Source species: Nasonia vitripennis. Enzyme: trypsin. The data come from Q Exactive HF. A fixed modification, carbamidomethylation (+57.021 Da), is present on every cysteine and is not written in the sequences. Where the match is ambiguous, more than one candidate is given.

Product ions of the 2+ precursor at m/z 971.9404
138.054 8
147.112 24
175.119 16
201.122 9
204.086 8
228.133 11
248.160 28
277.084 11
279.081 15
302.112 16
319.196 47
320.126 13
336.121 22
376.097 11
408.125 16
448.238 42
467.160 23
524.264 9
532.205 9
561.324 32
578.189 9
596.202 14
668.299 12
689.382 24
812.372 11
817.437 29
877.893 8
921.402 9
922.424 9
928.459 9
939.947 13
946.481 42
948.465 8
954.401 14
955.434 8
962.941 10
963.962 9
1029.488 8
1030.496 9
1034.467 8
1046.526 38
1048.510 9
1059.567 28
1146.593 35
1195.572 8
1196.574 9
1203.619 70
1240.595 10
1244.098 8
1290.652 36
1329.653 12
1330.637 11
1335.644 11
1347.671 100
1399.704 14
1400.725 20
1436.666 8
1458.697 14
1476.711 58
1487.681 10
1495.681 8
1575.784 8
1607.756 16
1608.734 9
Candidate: TSMM[Oxidation]EGSGSLEQQLEATK
Assignment confidence: good
Next best: TSM[Oxidation]MEGSGSLEQQLEATK (speculative)
Theoretical neutral mass: 1941.8660 Da | Precursor error: +0.1 ppm | Intensity explained: 69% | Cleavages seen: 17 of 17 | Precursor neutral mass: 1941.866 Da | Order not shown by the fragments: none
Interpreted peaks, assuming the first: y1 = 147.112, SL internal = 201.122, y2 = 248.160, M[Oxidation]E internal = 277.084, MM[Oxidation] internal = 279.081, b3-H2O = 302.112, y3 = 319.196, b3 = 320.126, MM[Oxidation]E internal = 408.125, y4 = 448.238, b4 = 467.160, b5-CH4SO = 532.205, y5 = 561.324, b5-H2O = 578.189, b5 = 596.202, y6 = 689.382, y15^2 = 812.372, y7 = 817.437, y16^2 = 877.893, y17^2 = 921.402, y8-H2O = 928.459, y8 = 946.481, precursor-H2O^2 = 962.941, y9 = 1059.567, y10 = 1146.593, y11 = 1203.619, y12 = 1290.652, y13-H2O = 1329.653, y13-NH3 = 1330.637, y13 = 1347.671, y14-H2O = 1458.697, y14 = 1476.711